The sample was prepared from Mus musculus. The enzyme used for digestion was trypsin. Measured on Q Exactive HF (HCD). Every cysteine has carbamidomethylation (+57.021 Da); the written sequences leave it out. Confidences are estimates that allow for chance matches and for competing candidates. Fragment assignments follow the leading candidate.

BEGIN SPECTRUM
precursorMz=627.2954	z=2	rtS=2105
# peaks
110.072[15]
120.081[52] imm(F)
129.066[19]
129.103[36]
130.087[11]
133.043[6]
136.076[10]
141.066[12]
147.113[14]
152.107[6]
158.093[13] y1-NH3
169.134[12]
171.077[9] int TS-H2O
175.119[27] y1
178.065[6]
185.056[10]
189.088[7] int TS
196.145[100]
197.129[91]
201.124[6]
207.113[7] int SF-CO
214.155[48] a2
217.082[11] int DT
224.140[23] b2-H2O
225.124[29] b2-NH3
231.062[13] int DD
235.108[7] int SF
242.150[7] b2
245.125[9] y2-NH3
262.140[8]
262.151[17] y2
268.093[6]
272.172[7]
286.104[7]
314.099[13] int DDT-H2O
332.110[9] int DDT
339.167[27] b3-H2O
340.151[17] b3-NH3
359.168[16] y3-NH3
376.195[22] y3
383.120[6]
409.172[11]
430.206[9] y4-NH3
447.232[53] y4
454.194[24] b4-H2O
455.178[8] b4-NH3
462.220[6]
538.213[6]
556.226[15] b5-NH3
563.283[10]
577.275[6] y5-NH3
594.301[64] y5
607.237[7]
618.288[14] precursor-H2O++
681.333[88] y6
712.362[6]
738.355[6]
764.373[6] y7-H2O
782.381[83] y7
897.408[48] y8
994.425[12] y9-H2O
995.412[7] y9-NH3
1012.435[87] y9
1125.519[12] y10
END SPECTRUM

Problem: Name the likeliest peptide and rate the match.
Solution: QLDDTSFANSR, very strong, 99%

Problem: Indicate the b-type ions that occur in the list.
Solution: b2.

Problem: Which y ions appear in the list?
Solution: y1, y2, y3, y4, y5, y6, y7, y8, y9 and y10.

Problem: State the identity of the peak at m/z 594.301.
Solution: m/z: 594.301 | Ion: y5 | Description: the last 5 residues (FANSR), charge 1+

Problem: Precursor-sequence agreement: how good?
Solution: The theoretical value, m/z 627.2915, yields a relative error of +6.3 ppm.